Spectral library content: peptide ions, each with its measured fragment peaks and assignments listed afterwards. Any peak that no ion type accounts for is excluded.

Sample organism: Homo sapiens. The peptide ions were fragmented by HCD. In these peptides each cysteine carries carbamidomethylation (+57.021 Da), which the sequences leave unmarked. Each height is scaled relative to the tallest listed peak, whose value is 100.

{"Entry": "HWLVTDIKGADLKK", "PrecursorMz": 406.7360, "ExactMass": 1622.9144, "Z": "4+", "data": [[110.071,38,"imm H"],[129.102,100,"y1-H2O+"],[130.086,16,"y1-NH3+"],[147.112,22,"y1+"],[159.091,9,"imm W"],[194.649,39,"y3++"],[201.123,12,"internal-VT"],[217.081,9,"internal-TD"],[242.185,8,"internal-IK"],[244.091,5,"internal-GAD"],[275.207,15,"y2+"],[291.522,4,"y8+++"],[296.149,12,"a2+"],[324.145,43,"b2+"],[371.729,4,"y7-NH3++"],[372.187,8,"internal-KGAD"],[380.239,11,"y7++"],[388.291,6,"y3+"],[419.218,29,"b3-H2O+"],[436.780,8,"y8++"],[437.229,32,"b3+"],[494.294,4,"y9++"],[536.298,10,"b4+"],[544.817,9,"y10++"],[613.366,5,"y6-H2O+"],[631.376,20,"y6+"],[752.367,5,"b6+"],[759.469,9,"y7+"]]}
Reliability: 0.99

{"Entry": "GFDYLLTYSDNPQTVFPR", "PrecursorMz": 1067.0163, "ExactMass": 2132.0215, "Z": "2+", "data": [[120.081,6,"imm F"],[136.075,29,"imm Y"],[175.118,10,"y1+"],[205.096,9,"b2+"],[251.101,8,"internal-YS"],[272.171,42,"y2+"],[320.123,34,"b3+"],[390.237,7,"internal-YLL"],[392.181,11,"internal-DYL"],[419.240,100,"y3+"],[455.191,11,"a4+"],[483.184,11,"b4+"],[568.275,27,"a5+"],[596.266,32,"b5+"],[844.464,69,"y7+"],[958.502,35,"y8+"],[1073.529,22,"y9+"],[1160.575,79,"y10+"],[1323.631,65,"y11+"],[1424.677,90,"y12+"],[1537.770,45,"y13+"]]}
Reliability: 0.99

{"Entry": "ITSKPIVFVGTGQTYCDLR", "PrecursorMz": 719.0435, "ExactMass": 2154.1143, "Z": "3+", "data": [[101.071,18,"imm Q"],[120.081,100,"imm F"],[133.043,13,"imm C(cam)"],[136.076,28,"imm Y"],[159.076,15,"internal-GT"],[175.119,26,"y1+"],[183.149,15,"internal-PI-CO"],[186.087,13,"internal-GQ"],[187.144,22,"a2+"],[197.128,12,"b2-H2O+"],[211.144,15,"internal-PI"],[215.138,25,"b2+"],[216.134,18,"internal-SK"],[287.135,19,"internal-TGQ"],[288.202,81,"y2+"],[310.212,16,"internal-PIV"],[457.280,13,"internal-PIVF"],[563.259,23,"y4+"],[726.324,33,"y5+"],[827.369,48,"y6+"],[886.544,25,"b8+"],[955.427,15,"y7+"],[1012.447,29,"y8+"],[1152.500,13,"y10-H2O+"],[1170.522,32,"y10+"]]}
Reliability: 0.99

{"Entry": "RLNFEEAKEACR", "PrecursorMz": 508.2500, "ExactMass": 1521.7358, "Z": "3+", "data": [[120.081,30,"imm F"],[175.118,29,"y1+"],[200.138,11,"internal-AK"],[270.191,5,"b2+"],[318.120,5,"y2-NH3+"],[323.651,5,"y5-NH3++"],[332.164,12,"y5++"],[335.147,9,"y2+"],[367.684,27,"y6++"],[384.236,19,"b3+"],[406.185,37,"y3+"],[423.201,5,"y7-H2O++"],[502.248,11,"parent-H2O+++"],[503.308,5,"a4+"],[517.217,4,"y4-H2O+"],[531.305,24,"b4+"],[535.227,100,"y4+"],[632.350,8,"a5+"],[660.343,33,"b5+"],[663.322,36,"y5+"],[734.364,19,"y6+"],[761.388,14,"a6+"],[772.356,5,"b6-NH3+"],[789.387,52,"b6+"],[860.423,26,"b7+"],[863.402,13,"y7+"]]}
Reliability: 0.90